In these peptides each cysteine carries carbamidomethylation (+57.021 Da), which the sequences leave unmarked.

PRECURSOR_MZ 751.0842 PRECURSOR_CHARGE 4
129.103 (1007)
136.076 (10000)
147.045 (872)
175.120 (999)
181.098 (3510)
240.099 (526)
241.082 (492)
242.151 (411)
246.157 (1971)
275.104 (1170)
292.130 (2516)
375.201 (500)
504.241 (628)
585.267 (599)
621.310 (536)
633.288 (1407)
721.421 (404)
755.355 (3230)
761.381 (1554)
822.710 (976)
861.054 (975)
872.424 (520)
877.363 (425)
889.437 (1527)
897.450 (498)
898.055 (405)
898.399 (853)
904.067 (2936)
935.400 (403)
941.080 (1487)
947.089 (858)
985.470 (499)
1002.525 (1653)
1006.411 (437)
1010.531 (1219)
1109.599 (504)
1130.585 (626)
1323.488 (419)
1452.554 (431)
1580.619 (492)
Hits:
  YQEDSDPERSDYEEQQLQKEEEAR (0.99)
Formula: C123H185N35O53 | Calculated mass: 3000.2857 Da | Mass error: +7.3 ppm | Share of listed intensity explained: 68% | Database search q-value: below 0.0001 | Organism: Homo sapiens | Order not shown by the fragments: Y1-Q2, S5-D6, P7-Q15
Assigned peaks:
Y immonium	136.076
y(1)	175.120
internal QL	242.151
y(2)	246.157
b(2)-NH3	275.104
b(2)	292.130
y(3)	375.201
y(4)	504.241
internal PERSD	585.267
y(10)-NH3^2	621.310
y(5)	633.288
y(18)^3	755.355
y(6)	761.381
y(20)^3	822.710
y(21)^3	861.054
y(7)	889.437
y(22)^3	904.067
y(8)	1002.525
y(9)	1130.585

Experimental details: The material is from Homo sapiens. Nuclear extracts of HA-ALKBH5 293T cells immunoprecipitated with anti-HA antibody and protein A/G beads, run briefly into SDS gel, single gel slice excised, digested, analysed on Q Exactive. Sample conditions: strain: HEK293T; material: nuclear extract; genotype: overexpression of HA-tagged ALKBH5; treatment: anti-HA affinity purification (bait HA-ALKBH5); medium: DMEM with 10% fetal bovine serum; extract: anti-HA immunoprecipitate, in-gel. Proteins were proteolysed with trypsin. Tandem mass spectra were obtained on Q Exactive by means of HCD fragmentation.